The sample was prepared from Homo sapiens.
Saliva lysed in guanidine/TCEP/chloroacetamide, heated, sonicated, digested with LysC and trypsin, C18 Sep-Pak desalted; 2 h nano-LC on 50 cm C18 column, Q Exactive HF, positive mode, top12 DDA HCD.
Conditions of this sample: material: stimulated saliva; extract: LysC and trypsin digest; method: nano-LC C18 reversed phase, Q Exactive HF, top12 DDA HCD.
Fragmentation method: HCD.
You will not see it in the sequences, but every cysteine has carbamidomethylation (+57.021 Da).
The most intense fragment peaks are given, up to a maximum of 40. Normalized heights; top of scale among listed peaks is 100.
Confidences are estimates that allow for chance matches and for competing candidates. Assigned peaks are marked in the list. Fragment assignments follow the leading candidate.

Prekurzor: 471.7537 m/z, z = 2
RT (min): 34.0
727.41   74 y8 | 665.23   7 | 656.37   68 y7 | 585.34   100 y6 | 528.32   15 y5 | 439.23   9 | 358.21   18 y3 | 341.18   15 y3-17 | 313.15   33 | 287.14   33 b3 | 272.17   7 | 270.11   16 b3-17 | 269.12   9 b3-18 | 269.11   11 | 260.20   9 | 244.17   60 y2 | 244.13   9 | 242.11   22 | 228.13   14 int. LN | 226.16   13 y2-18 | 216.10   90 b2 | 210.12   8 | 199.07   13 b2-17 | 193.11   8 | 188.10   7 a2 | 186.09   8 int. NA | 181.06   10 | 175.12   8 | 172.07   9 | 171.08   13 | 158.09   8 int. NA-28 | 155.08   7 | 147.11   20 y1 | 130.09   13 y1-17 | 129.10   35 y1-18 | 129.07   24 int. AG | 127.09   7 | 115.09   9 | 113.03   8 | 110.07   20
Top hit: TNAAGGLNPK
Est. probability: 0.99
Calculated mass: 941.4930 Da
Bond coverage: 7 of 9
Species: Homo sapiens
Order not fixed by the main ion series: T1-N2, G6-L7